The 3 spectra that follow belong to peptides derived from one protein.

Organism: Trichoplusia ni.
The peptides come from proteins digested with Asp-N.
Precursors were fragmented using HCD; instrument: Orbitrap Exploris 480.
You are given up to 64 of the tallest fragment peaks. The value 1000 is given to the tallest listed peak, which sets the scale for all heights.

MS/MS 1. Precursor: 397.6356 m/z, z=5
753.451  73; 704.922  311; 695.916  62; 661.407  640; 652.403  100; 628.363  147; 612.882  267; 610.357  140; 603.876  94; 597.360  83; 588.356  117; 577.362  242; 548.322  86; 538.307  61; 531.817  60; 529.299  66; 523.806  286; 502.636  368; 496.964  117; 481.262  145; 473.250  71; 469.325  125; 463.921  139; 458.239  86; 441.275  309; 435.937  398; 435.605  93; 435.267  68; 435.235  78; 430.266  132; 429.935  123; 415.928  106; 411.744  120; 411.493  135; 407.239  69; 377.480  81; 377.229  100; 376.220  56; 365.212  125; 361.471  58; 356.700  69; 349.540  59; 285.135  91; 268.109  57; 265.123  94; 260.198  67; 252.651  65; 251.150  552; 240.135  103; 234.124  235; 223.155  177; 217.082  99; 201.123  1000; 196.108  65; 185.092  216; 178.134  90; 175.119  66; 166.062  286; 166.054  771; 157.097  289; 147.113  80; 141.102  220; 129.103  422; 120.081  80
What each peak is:
147.113: y1 +K
260.198: y2 +L
469.325: y7++
577.362: y9++ +SE
612.882: y10++ +A
661.407: y11++ +P
441.275: y11+++
704.922: y12++ +S
753.451: y13++ +P
502.636: y13+++
548.322: y14+++ +H
240.135: b4++
129.103: y1-H2O
603.876: y10-H2O++
652.403: y11-H2O++
695.916: y12-H2O++
201.123: a2
435.235: internal LHPS
Possible identities:
1) DLLHPSPASEKRKHKLK, near certain, 99%

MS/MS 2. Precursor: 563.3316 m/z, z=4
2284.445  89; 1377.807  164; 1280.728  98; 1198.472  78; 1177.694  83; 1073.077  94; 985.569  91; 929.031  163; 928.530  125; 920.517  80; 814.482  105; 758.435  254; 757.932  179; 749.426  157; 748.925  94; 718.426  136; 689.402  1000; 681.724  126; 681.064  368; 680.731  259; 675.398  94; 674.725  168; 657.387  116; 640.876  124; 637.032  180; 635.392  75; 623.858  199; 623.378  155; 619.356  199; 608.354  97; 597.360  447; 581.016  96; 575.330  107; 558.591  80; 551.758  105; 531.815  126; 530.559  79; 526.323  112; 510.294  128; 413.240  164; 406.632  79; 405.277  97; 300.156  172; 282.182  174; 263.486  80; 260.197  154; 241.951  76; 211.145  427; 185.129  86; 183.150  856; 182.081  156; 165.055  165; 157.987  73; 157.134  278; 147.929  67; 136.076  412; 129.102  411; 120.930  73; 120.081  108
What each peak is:
260.197: y2 +KL
405.277: y6++
597.360: y10++
640.876: y11++ +S
1377.807: y12 +P
689.402: y12++
757.932: y13++ +H
814.482: y14++ +L
581.016: y15+++ +L
928.530: y16++ +D
619.356: y16+++
680.731: y18+++ +AI
718.426: y19+++ +L
211.145: b2 +PL
282.182: b3 +A
510.294: b5 +ID
623.378: b6 +L
748.925: y13-H2O++
749.426: y13-NH3++
183.150: a2
157.134: internal LA-CO
185.129: internal LA
300.156: internal AID
413.240: internal LAID
681.064: y18+++ M+1
758.435: y13++ M+1
929.031: y16++ M+1
Possible identities:
1) PLAIDLLHPSPASEKRKHKL, near certain, 99%

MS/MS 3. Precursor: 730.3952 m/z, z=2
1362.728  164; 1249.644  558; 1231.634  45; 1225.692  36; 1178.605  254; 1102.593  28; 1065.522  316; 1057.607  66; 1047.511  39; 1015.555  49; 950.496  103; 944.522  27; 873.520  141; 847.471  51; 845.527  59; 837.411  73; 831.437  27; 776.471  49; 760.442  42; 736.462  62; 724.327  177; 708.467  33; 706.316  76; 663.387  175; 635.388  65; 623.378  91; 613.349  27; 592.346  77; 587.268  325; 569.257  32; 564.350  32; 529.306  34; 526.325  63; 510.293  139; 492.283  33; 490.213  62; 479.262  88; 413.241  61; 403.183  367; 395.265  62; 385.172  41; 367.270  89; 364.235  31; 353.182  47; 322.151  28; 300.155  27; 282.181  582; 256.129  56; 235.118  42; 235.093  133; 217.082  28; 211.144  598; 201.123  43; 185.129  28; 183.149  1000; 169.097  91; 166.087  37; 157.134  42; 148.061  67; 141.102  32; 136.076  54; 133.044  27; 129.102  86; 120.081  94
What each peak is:
148.061: y1 +E
235.093: y2 +S
403.183: y4 +PA
490.213: y5 +S
587.268: y6 +P
724.327: y7 +H
837.411: y8 +L
950.496: y9 +L
1065.522: y10 +D
1178.605: y11 +I
1249.644: y12 +A
1362.728: y13 +L
211.144: b2 +PL
282.181: b3 +A
395.265: b4 +I
510.293: b5 +D
623.378: b6 +L
736.462: b7 +L
873.520: b8 +H
1057.607: b10 +PS
529.306: b10++
1225.692: b12 +PA
613.349: b12++
217.082: y2-H2O
385.172: y4-H2O
569.257: y6-H2O
706.316: y7-H2O
1047.511: y10-H2O
1231.634: y12-H2O
492.283: b5-H2O
183.149: a2
367.270: a4
708.467: a7
845.527: a8
141.102: internal PA-CO
157.134: internal LA-CO
169.097: internal PA
185.129: internal LA
235.118: internal HP
256.129: internal SPA
300.155: internal AID
322.151: internal HPS
353.182: internal PSPA
364.235: internal LLH
413.241: internal LAID
479.262: internal DLLH
Possible identities:
1) PLAIDLLHPSPASE, near certain, 99%

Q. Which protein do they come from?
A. 40S ribosomal protein S27 (LOC113499356, A0A7E5W4Q2).

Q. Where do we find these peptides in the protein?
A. PLAIDLLHPSPASE (2-15), PLAIDLLHPSPASEKRKHKL (2-21), DLLHPSPASEKRKHKLK (6-22).

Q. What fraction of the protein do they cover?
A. The peptides cover 21 of the 84 residues, i.e. 25%.